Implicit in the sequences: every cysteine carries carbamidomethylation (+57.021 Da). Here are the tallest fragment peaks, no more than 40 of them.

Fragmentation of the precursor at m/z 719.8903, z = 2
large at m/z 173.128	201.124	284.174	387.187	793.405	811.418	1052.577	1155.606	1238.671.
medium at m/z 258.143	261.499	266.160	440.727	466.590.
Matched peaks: 284.17 = y2 | 811.42 = y7 | 1052.58 = y9 | 1238.67 = y11 | 201.12 = b2 | 258.14 = b3 | 387.19 = b4 | 1155.61 = b11 | 266.16 = y2-H2O | 793.41 = y7-H2O | 173.13 = a2
Putative peptide: TVGEIKPALMDHK
Certainty: 0.90
Competing matches: nothing close
Modified residues: none
Error: +0.7 ppm
Share of listed intensity explained: 89%
Backbone bonds with an ion: 5 of 12
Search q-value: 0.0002
Order not shown by the fragments: T1-V2, I5-K6, P7-D11, H12-K13

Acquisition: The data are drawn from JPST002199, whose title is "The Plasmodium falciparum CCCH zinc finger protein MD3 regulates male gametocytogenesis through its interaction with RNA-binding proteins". The study asks how the CCCH zinc finger protein MD3 controls male gametocyte development in Plasmodium falciparum. Proximity labelling (BioID) of MD3 in gametocytes, followed by mass spectrometry of the biotinylated proteins, was used to map its interaction network. Recorded for this sample: organism: Plasmodium falciparum. The proteins underwent trypsin digestion. The fragments were produced by HCD.